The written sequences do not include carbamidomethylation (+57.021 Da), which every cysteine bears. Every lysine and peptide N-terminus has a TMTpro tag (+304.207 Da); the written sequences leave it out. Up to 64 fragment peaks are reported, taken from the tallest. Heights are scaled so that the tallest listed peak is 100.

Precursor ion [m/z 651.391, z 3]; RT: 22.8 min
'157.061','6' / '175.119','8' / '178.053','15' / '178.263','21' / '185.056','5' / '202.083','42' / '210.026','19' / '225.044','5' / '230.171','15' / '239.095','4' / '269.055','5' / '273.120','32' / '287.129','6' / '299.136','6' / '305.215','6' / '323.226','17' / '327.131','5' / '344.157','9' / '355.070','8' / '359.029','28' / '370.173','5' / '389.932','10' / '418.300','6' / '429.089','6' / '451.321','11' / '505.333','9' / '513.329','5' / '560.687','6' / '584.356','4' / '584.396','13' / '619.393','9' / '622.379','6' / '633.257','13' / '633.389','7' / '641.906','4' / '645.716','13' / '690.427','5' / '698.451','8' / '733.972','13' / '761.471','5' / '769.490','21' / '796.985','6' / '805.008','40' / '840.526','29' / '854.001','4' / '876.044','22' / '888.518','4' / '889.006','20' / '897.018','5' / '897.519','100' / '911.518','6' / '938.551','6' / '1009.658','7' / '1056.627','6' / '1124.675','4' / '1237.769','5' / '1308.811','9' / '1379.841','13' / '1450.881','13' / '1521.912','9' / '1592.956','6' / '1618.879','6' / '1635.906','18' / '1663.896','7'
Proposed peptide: SVSQKVAAAMPVR [good, 90%]
PTMs: only the fixed ones
Chemical formula: C73[13C]14H152N20[15N]4O23S
Theoretical neutral mass: 1951.1534 Da
Bond coverage: 5 of 12
Order not shown by the fragments: S1-V6, M10-V12
Explained peaks: 175.119 is y1; 305.215 is cleaved tag; 619.393 is b6^2+; 645.716 is p-17^3+; 690.427 is b8^2+; 1237.769 is b6; 1308.811 is b7; 1379.841 is b8; 1450.881 is b9

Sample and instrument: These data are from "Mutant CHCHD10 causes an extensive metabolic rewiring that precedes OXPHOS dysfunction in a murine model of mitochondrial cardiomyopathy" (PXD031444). The sample was prepared from Mus musculus. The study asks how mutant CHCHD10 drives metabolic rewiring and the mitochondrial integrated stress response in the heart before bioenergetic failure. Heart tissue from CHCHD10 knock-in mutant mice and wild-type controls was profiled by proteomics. Sample details: material: heart. Proteolysis: trypsin. Spectra from Orbitrap Fusion Lumos, fragmentation method HCD.